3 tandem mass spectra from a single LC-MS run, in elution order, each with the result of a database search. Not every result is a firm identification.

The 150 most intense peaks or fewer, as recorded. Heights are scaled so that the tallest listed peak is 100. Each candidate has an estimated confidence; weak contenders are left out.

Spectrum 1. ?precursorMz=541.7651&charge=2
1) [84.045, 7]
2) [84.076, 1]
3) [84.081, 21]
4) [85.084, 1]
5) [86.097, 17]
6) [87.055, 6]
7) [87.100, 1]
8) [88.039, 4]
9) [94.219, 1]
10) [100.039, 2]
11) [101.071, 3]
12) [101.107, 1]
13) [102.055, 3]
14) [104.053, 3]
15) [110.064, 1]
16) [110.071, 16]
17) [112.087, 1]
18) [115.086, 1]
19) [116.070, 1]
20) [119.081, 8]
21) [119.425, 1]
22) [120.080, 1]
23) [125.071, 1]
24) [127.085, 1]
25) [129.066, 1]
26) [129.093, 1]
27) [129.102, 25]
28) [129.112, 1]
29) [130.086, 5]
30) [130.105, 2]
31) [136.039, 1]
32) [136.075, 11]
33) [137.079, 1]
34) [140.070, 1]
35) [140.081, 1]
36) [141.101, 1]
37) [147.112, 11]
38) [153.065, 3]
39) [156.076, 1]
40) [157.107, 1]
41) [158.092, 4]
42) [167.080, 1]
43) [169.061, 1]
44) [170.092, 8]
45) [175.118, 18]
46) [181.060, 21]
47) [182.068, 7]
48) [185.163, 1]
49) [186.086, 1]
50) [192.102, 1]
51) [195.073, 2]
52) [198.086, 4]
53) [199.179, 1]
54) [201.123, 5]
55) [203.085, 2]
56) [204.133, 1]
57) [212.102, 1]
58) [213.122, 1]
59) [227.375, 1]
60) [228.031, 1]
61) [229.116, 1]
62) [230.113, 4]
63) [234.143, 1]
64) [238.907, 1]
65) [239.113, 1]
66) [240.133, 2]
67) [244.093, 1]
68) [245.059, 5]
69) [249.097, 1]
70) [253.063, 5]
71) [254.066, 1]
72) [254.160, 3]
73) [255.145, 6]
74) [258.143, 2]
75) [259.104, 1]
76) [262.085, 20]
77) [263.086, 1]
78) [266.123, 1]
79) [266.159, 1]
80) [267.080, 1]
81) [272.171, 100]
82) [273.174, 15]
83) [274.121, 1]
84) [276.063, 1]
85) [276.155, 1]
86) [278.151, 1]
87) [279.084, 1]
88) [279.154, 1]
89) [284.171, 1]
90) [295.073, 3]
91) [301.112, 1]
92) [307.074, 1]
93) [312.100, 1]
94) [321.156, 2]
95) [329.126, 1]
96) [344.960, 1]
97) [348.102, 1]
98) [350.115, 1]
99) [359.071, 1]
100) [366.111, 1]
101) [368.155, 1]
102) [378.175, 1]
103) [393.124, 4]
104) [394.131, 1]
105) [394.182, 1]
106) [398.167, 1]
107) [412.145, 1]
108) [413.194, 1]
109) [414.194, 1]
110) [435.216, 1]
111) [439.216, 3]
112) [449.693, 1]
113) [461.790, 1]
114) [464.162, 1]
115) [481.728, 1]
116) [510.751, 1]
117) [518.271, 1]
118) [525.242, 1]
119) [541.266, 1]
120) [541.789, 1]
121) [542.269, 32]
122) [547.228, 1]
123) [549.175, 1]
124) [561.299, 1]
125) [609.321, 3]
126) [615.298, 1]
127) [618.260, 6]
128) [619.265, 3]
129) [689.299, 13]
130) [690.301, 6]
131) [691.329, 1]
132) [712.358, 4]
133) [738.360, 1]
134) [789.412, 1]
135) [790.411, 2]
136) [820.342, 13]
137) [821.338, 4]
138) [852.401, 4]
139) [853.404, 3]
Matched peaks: y1-H2O (129.102), K-NH3 immonium (84.081), L/I immonium (86.097), y1 (147.112), Y immonium (136.075), E-H2O immonium (84.045), N immonium (87.055), y1-NH3 (130.086), y7 (852.401), b2 (230.113), E immonium (102.055), y5 (609.321), y3 (439.216), Q immonium (101.071), y7 13C (853.404), y1-H2O 13C (130.105), y2-H2O (258.143), b2-H2O (212.102), y8-H2O(2+) (481.728), y6 (738.360), K immonium (101.107), K-NH3 immonium 13C (85.084), y2 (276.155), L/I immonium 13C (87.100), Y immonium 13C (137.079)
Putative IDs:
1. TQNEGLYEK with an M+1 precursor, fairly high
Modified residues: none; Molecular formula: C46H72N12O18; Protein: IPO5 (MEDL_68270, A0A8S3VRB9); Measured neutral mass: 1081.516 Da (M+1 peak); Order not shown by the fragments: T1-Q2, G5-L6

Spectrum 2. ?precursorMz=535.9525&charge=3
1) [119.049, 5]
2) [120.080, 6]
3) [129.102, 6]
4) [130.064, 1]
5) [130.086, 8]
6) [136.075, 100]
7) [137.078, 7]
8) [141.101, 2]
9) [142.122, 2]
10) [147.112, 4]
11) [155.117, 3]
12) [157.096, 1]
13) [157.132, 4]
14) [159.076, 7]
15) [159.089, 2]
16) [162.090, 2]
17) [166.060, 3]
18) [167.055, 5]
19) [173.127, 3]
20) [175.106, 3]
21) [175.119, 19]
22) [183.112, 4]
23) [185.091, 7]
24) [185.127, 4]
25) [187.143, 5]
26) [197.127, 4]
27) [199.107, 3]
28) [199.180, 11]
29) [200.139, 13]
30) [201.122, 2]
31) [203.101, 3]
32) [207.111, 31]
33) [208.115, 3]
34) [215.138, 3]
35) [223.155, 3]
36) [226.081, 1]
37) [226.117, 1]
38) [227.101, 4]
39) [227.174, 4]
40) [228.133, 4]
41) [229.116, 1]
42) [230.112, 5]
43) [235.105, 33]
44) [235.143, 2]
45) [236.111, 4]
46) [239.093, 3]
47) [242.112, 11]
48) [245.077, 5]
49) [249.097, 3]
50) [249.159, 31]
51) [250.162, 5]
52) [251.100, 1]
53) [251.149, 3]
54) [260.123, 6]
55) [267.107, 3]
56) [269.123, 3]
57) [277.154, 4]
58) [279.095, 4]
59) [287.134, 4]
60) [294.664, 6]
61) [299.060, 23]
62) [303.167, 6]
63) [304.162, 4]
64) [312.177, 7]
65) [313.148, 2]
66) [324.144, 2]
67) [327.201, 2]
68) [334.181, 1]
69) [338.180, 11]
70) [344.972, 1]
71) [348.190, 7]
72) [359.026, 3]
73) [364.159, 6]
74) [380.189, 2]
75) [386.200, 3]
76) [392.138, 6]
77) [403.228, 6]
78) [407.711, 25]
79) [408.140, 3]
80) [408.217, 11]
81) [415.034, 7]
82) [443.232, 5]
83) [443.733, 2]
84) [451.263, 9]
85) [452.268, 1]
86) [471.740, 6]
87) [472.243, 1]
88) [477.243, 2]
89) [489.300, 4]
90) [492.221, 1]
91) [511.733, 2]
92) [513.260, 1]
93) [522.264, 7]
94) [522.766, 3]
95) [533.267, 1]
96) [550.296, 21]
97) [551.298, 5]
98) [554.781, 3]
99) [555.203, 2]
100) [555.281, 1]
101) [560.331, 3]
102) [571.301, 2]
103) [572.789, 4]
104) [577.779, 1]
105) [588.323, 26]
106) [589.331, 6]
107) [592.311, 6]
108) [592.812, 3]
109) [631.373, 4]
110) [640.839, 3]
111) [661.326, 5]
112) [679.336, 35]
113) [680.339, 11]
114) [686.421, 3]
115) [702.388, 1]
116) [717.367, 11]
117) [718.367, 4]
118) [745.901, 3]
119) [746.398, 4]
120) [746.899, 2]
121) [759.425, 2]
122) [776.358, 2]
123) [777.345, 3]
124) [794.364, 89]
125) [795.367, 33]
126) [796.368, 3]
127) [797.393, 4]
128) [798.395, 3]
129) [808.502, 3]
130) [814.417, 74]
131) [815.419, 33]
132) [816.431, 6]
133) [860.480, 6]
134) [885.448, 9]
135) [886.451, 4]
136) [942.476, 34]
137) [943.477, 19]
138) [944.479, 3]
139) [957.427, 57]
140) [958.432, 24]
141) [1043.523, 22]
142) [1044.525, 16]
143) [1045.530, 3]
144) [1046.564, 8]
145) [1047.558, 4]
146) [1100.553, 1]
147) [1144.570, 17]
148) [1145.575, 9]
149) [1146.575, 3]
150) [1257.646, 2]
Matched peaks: Y immonium (136.075), y6 (814.417), y8 (942.476), b2 (235.105), y6 13C (815.419), a2 (207.111), IY-CO internal (249.159), y4 (588.323), y6(2+) (407.711), y9 (1043.523), y8 13C (943.477), y1 (175.119), y10 (1144.570), y9 13C (1044.525), y2 (338.180), y6(2+) 13C (408.217), IL-CO internal (199.180), TTG-H2O internal (242.112), y5 (717.367), y3 (451.263), y7 (885.448), y10 13C (1145.575), TG internal (159.076), Y immonium 13C (137.078), b3 (348.190), TT-H2O internal (185.091), y9(2+) (522.264), PEH internal (364.159), y4(2+) (294.664), y8(2+) (471.740), TTG internal (260.123), y4 13C (589.331), TGA internal (230.112), y7(2+) (443.232), LT-CO internal (187.143), IY-CO internal 13C (250.162), y7 13C (886.451), IL internal (227.174), y6-NH3 (797.393), LT-H2O internal (197.127), IY internal (277.154), AI internal (185.127), b2 13C (236.111), AI-CO internal (157.132), y10(2+) (572.789), y5 13C (718.367), PE internal (227.101), y8 13C2 (944.479), LT internal (215.138), EH internal (267.107), a2 13C (208.115), y9 13C2 (1045.530), TT-CO internal (175.106), HI-CO internal (223.155), y10 13C2 (1146.575), EH-H2O internal (249.097), y6-NH3 13C (798.395), y9(2+) 13C (522.766), HI internal (251.149), TT internal (203.101), PE-CO internal (199.107), EHI internal (380.189), PEHI internal (477.243), y11 (1257.646), y4-NH3 (571.301), y7(2+) 13C (443.733), GAP internal (226.117), y8(2+) 13C (472.243), y3 13C (452.268), y9-H2O(2+) (513.260)
Putative IDs:
1. YAILTTGAPEHIYR with an M+1 precursor, high
Modified residues: none; Molecular formula: C74H113N19O21; Protein: Uncharacterized protein (MEDL_56163, A0A8S3UCR0); Measured neutral mass: 1604.836 Da (M+1 peak); Order not shown by the fragments: Y1-A2

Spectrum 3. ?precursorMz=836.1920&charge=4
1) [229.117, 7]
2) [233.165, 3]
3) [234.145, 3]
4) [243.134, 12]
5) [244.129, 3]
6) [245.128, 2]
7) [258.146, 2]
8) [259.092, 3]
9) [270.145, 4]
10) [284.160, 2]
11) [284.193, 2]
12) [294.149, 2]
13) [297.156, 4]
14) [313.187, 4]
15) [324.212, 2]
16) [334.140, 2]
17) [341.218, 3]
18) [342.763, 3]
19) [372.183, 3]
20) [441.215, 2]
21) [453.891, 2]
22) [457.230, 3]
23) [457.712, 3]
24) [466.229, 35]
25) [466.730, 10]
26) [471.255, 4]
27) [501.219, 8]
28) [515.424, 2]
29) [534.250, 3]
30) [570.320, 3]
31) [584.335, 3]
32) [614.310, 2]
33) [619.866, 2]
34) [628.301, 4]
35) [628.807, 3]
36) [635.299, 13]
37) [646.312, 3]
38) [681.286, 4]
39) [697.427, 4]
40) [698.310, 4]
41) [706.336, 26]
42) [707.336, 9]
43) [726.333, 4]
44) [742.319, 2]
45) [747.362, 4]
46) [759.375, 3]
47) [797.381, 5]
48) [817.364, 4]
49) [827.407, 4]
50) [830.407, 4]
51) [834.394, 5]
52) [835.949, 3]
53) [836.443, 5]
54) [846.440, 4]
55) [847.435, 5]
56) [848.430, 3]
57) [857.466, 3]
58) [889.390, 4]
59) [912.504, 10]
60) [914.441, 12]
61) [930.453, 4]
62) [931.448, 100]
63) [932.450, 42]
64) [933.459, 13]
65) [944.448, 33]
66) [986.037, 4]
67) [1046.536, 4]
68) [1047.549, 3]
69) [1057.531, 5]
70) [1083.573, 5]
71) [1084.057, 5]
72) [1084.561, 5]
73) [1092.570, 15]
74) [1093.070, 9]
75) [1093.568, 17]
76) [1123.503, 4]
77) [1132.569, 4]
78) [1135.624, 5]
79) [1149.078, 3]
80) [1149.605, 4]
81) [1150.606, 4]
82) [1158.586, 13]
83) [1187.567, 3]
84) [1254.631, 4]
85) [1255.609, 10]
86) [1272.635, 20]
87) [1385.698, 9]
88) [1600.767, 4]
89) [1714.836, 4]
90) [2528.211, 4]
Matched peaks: y9 (931.448), y9 13C (932.450), y9(2+) (466.229), y7 (706.336), b19(2+) 13C2 (1093.568), b19(2+) (1092.570), y6 (635.299), y9 13C2 (933.459), b2 (243.134), b11-H2O (1255.609), b8 (912.504), y9(2+) 13C (466.730), y7 13C (707.336), b19(2+) 13C (1093.070), b4 (501.219), LD internal (229.117), b19-NH3(2+) (1084.057), y8 (834.394), b19-H2O(2+) (1083.573), b19-NH3(2+) 13C (1084.561), PQA internal (297.156), b11-H2O(2+) (628.301), LDKN internal (471.255), y8-NH3 (817.364), y12-NH3 (1254.631), b11-H2O(2+) 13C (628.807), NLI internal (341.218), y5 (534.250), DK internal (244.129), y2 (234.145), DILD internal (457.230), EE internal (259.092), y9-NH3(2+) (457.712), b5 (614.310)
Putative IDs:
1. IEEELKGIC[+57.0215]NSVLDILDKNLIPQATNGESK with an M+1 precursor, medium
2. IEEELKGIC[+57.0215]NSVLDILDKN[+0.9840]LIPQATNGESK, very low
Protein: 14-3-3 protein epsilon (MEDL_53474, A0A8S3UF93); Measured neutral mass: 3340.739 Da (M+1 peak)

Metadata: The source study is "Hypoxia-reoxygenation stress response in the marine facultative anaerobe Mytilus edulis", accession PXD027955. The sample derives from Mytilus edulis. The sample: material: digestive gland mitochondria; extract: phosphoprotein enrichment; treatment: hypoxia-reoxygenation (10 min anoxia, 15 min reoxygenation). Digestion enzyme: trypsin. The measurements were made on Q Exactive.